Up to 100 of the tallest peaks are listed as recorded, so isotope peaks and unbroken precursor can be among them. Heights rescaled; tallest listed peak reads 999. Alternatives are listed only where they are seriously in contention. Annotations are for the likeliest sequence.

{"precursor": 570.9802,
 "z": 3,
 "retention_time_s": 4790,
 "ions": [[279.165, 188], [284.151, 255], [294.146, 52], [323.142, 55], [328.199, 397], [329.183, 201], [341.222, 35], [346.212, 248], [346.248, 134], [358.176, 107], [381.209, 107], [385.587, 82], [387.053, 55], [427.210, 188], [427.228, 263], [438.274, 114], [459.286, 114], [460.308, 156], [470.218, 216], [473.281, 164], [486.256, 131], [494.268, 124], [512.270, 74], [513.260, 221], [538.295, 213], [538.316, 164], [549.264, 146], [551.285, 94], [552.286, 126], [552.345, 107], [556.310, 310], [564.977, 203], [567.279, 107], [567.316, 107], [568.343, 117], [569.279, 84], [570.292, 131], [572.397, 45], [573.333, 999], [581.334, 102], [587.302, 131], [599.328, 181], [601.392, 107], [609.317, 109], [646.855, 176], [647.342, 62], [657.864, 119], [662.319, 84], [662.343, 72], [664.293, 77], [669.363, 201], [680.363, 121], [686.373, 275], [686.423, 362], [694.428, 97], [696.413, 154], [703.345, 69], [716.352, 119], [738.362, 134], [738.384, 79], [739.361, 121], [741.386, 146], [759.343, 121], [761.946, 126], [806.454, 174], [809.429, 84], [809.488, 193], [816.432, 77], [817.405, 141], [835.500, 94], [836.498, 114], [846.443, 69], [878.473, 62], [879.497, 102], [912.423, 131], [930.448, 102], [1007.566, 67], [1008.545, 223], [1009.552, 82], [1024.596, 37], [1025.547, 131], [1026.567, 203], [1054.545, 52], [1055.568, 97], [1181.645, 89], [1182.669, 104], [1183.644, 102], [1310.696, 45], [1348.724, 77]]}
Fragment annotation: 346.212 is y3 +QAK, 459.286 is y4 +L, 573.333 is y5 +N, 686.423 is y6 +L, 1025.547 is y9 +EN[Ammonia-loss]I, 1181.645 is y11 +GV, 1310.696 is y12 +E, 587.302 is b6, 686.373 is b7 +V, 912.423 is b9 +EN[Ammonia-loss], 328.199 is y3-H2O, 329.183 is y3-NH3, 556.310 is y5-NH3, 879.497 is y8-NH3, 1007.566 is y9-H2O, 1008.545 is y9-NH3, 646.855 is y12-H2O(2+), 647.342 is y12-NH3(2+), 512.270 is b5-H2O, 1348.724 is b13-NH3, 564.977 is precursor-H2O(3+), 427.228 is int. NLQA, 1009.552 is y9-NH3 isotope
Possible sequences:
#1 TSLVEGVEN[Ammonia-loss]ILNLQAK [75%]

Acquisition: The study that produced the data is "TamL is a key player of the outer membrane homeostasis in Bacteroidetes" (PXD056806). Sample from Flavobacterium johnsoniae. Conditions of this sample: medium: CYE medium. The proteins underwent trypsin digestion. The instrument used was timsTOF Pro.